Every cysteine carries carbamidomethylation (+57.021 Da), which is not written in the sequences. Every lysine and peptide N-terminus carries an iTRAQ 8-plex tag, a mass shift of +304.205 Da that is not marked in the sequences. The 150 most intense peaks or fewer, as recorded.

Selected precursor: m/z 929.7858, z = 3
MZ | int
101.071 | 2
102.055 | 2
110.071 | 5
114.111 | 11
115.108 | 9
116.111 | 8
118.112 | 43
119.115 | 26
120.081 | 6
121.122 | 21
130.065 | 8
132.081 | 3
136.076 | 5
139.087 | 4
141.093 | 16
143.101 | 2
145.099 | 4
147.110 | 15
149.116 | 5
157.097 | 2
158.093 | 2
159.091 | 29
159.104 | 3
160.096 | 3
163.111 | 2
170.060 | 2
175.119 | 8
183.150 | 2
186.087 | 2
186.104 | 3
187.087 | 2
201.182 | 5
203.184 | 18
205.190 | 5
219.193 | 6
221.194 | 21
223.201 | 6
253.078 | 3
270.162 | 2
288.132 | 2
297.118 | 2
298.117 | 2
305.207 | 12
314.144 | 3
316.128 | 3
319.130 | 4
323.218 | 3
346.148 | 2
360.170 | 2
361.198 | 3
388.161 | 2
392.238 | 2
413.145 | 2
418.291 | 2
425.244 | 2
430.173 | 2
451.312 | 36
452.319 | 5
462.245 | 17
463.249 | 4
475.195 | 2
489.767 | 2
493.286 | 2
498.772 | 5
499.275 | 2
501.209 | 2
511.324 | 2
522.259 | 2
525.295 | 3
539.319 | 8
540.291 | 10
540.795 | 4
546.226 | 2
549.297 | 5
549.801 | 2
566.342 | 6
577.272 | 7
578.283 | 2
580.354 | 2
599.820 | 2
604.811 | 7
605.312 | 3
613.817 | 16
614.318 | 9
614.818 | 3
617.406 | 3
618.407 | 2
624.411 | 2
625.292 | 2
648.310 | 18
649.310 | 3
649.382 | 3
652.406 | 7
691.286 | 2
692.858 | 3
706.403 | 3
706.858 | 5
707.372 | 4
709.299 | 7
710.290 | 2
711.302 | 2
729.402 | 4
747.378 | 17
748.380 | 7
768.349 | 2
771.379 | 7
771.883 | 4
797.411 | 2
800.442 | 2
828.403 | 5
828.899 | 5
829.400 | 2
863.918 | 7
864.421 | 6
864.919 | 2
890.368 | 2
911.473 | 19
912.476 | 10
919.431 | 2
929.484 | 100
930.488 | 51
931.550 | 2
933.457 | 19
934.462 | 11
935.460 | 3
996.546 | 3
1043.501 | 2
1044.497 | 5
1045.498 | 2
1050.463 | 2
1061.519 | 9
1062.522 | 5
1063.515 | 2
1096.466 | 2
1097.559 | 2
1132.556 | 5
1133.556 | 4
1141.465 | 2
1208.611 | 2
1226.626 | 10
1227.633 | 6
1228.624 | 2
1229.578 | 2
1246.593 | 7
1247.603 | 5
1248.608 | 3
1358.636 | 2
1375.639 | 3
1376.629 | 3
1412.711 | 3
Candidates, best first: {"PHLGGTETEWENAQWVADTWR": "very high"}
Formula: C118[13C]7H179N34[15N]O38
Calculated monoisotopic mass: 2786.3355 Da
Explained intensity: 51%
Species: Penaeus vannamei
Observed mass: 2786.336 Da
Residues the ladder does not order: P1-H2, G4-E7
Peak assignments: 175.119 is y1, 361.198 is y2, 462.245 is y3, 577.272 is y4, 648.310 is y5, 747.378 is y6, 933.457 is y7, 1061.519 is y8, 1132.556 is y9, 1246.593 is y10, 1375.639 is y11, 539.319 is b2, 270.162 is b2²⁺, 652.406 is b3, 996.546 is b7, 498.772 is b7²⁺, 549.297 is b8²⁺, 1226.626 is b9, 613.817 is b9²⁺, 1412.711 is b10, 706.858 is b10²⁺, 771.379 is b11²⁺, 828.403 is b12²⁺, 863.918 is b13²⁺, 158.093 is y1-NH3, 1043.501 is y8-H2O, 1044.497 is y8-NH3, 522.259 is y8-H2O²⁺, 1229.578 is y10-NH3, 425.244 is b6-H2O²⁺, 489.767 is b7-H2O²⁺, 540.291 is b8-H2O²⁺, 1208.611 is b9-H2O, 604.811 is b9-H2O²⁺, 919.431 is b14-NH3²⁺, 511.324 is a2, 624.411 is a3, 186.087 is int. NA, 288.132 is int. TW, 298.117 is int. EW-H2O, 314.144 is int. NAQ, 316.128 is int. EW, 430.173 is int. WEN, 501.209 is int. WENA, 101.071 is Q immonium, 102.055 is E immonium, 110.071 is H immonium, 159.091 is W immonium, 114.111 is tag reporter, 115.108 is tag reporter, 116.111 is tag reporter, 118.112 is tag reporter, 119.115 is tag reporter, 121.122 is tag reporter, 160.096 is W immonium+i, 463.249 is y3+i, 499.275 is b7²⁺+i, 540.795 is b8-H2O²⁺+i, 549.801 is b8²⁺+i, 605.312 is b9-H2O²⁺+i, 614.318 is b9²⁺+i, 614.818 is b9²⁺+2i, 649.310 is y5+i, 748.380 is y6+i, 771.883 is b11²⁺+i, 828.899 is b12²⁺+i, 829.400 is b12²⁺+2i, 864.421 is b13²⁺+i, 864.919 is b13²⁺+2i, 934.462 is y7+i, 935.460 is y7+2i, 1045.498 is y8-NH3+i, 1062.522 is y8+i, 1133.556 is y9+i, 1227.633 is b9+i, 1247.603 is y10+i, 1248.608 is y10+2i

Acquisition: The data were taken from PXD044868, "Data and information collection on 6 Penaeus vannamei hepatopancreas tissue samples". The analysed material came from Penaeus vannamei. Sample conditions: material: hepatopancreas; treatment: white spot syndrome virus infection; time: 12 h post infection. The proteins were cleaved with trypsin. Run on Q Exactive HF.